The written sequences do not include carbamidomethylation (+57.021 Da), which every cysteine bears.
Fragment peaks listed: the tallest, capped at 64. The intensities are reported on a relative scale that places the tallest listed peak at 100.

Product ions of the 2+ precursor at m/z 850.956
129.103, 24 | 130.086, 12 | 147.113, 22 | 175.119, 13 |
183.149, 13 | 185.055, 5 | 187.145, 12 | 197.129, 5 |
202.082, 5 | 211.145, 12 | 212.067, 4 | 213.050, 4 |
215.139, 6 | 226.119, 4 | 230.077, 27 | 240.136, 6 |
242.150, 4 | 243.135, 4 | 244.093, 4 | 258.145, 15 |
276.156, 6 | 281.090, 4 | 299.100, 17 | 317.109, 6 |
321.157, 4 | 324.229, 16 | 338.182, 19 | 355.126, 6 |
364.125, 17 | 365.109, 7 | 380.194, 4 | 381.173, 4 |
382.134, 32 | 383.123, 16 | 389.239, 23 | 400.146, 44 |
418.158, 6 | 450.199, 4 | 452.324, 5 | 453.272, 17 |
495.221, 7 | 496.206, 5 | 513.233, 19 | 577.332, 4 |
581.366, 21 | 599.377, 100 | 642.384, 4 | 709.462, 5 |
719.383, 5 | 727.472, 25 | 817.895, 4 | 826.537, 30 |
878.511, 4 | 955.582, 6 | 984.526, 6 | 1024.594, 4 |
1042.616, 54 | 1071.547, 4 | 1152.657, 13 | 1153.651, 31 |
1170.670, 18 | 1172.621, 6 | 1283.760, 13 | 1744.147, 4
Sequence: DNSTLQSEVKPILEK
Confidence in the match: 0.99
Modified residues: none
Calculated monoisotopic mass: 1699.8992 Da
Intensity explained: 77%
Bonds covered: 12 of 14
Protein match: Serine/threonine-protein phosphatase 2A 65 kDa regulatory subunit A alpha isoform (PPP2R1A, P30153)
Organism: Homo sapiens
Measured neutral mass: 1699.897 Da
Residues the ladder does not order: D1-N2, P11-I12
Identified fragments:
599.38 → y5
1042.62 → y9
400.15 → b4-H2O
1153.65 → y10-NH3
826.54 → y7
230.08 → b2
727.47 → y6
129.10 → y1-H2O
389.24 → y3
147.11 → y1
581.37 → y5-H2O
513.23 → b5-H2O
1170.67 → y10
453.27 → internal PILE
299.10 → b3-H2O
324.23 → internal PIL
258.15 → y2-H2O
183.15 → internal PI-CO
1152.66 → y10-H2O
1283.76 → y11
211.15 → internal PI
187.15 → internal TL-CO
130.09 → y1-NH3
276.16 → y2
955.58 → y8
215.14 → internal TL
418.16 → b4
317.11 → b3
197.13 → internal TL-H2O
202.08 → a2
709.46 → y6-H2O
452.32 → internal KPIL
213.05 → b2-NH3
242.15 → internal LQ
642.38 → y11++
1024.59 → y9-H2O
212.07 → b2-H2O
577.33 → y10-NH3++
243.14 → internal LE

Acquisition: The origin of the sample is Homo sapiens. Ions fragmented via HCD.